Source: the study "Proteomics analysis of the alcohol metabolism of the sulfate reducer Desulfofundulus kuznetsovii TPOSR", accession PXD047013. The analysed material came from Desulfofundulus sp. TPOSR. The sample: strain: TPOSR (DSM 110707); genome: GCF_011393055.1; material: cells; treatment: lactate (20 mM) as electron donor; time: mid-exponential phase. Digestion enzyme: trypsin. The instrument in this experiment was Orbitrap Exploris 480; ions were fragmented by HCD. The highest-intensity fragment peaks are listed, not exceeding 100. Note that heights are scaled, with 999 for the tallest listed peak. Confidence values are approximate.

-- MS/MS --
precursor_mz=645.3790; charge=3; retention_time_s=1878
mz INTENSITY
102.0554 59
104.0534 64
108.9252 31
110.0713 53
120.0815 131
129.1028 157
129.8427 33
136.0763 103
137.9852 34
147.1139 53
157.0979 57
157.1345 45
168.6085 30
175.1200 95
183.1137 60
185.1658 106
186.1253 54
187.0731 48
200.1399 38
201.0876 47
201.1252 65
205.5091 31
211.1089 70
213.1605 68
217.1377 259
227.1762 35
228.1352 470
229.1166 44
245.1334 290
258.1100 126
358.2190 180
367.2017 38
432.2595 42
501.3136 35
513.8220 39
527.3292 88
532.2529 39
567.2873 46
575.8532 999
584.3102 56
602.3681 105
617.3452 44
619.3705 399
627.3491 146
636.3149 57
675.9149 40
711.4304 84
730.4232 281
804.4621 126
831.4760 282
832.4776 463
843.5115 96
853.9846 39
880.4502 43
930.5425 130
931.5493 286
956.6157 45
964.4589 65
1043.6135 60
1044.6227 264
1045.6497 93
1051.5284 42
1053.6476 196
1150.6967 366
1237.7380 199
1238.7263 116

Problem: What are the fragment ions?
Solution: y1 +R at 175.1200; y3 +KE at 432.2595; y5 +AV at 602.3681; y6 +Q at 730.4232; y7 +I at 843.5115; y9 +PL at 1053.6476; y9^2 at 527.3292; y10 +P at 1150.6967; y10^2 at 575.8532; y11 +S at 1237.7380; y11^2 at 619.3705; y12^2 +I at 675.9149; y13^2 +A at 711.4304; y15^2 +GE at 804.4621; b2 +LN at 228.1352; b6 at 584.3102; b2-NH3 at 211.1089; b4-NH3 at 367.2017; b6-NH3 at 567.2873; a2 at 200.1399; internal VG-CO at 129.1028; internal VG at 157.0979; internal IS-H2O at 183.1137; internal GE at 187.0731; internal EA at 201.0876; internal IS at 201.1252; internal LI at 227.1762; internal GEA at 258.1100; imm E at 102.0554

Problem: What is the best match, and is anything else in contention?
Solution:
  LNVGEAISPPLIQAVKER (confidence 0.99)
Apparently also in the isolation window: MILVTGATGLVGR [z=2] - b2 at 245.1334; b3 at 358.2190; y5 at 501.3136; y9 at 831.4760; y10 at 930.5425